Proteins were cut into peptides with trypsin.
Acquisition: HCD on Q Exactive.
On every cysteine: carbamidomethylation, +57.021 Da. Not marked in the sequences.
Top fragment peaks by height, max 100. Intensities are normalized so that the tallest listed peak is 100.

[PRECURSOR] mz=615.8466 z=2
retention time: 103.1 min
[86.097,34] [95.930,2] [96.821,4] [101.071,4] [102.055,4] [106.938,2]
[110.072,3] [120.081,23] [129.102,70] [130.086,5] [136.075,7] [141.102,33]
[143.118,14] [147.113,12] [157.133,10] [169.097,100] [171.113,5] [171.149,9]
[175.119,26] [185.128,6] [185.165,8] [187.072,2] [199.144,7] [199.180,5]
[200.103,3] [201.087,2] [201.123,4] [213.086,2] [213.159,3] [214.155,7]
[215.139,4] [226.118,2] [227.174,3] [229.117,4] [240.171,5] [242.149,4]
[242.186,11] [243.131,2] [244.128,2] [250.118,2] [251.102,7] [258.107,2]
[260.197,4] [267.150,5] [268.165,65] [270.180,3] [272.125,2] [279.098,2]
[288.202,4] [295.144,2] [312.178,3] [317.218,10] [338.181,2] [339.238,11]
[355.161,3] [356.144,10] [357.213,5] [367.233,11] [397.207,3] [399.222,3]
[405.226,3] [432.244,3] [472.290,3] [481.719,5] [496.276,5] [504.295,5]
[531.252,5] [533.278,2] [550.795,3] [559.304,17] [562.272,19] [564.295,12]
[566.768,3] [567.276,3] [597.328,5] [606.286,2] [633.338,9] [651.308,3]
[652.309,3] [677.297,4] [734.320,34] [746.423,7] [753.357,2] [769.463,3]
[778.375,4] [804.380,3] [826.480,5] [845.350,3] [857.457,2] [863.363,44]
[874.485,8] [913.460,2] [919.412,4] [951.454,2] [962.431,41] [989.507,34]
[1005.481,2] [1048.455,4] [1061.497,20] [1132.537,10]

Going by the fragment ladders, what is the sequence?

Precursor record: m/z 615.8466 | charge 2+ | neutral mass 1229.679 Da.

y series | from C-terminus | start H2O + H+ (19.018):
y1 175.119: +156.101 = R
y3 405.226: +230.107 = maybe E + T, or M + V; order not shown
y4 504.295: +99.069 = V
y5 633.338: +129.043 = E
y6 746.423: +113.085 = L/I
y7 874.485: +128.062 = Q
y8 989.507: +115.022 = D
From the final y ion to the whole peptide (MH+): 241.18 = maybe K + L/I; order not shown

For the b series, read from the N-terminus and start from a proton (1.007):
b2 242.186: +241.179 = maybe K + L/I; order not shown
b3 357.213: +115.027 = D

These steps get as far as <gap 241.179>DQLEV<gap 230.107>R, leaving the gaps open. L is written for L/I.

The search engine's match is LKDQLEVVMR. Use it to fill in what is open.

241.179 Da is LK, whose residues add up to 241.179.
230.107 Da is VM, whose residues add up to 230.109.
Peptide mass: 1229.680 Da (calculated).

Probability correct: 0.99
Fragment matches: {"175.119": "y1", "405.226": "y3", "504.295": "y4", "633.338": "y5", "746.423": "y6", "874.485": "y7", "989.507": "y8", "559.304": "y9^2", "242.186": "b2", "357.213": "b3", "857.457": "y7-17", "550.795": "y9-17^2", "86.097": "imm. L/I", "101.071": "imm. Q", "102.055": "imm. E"}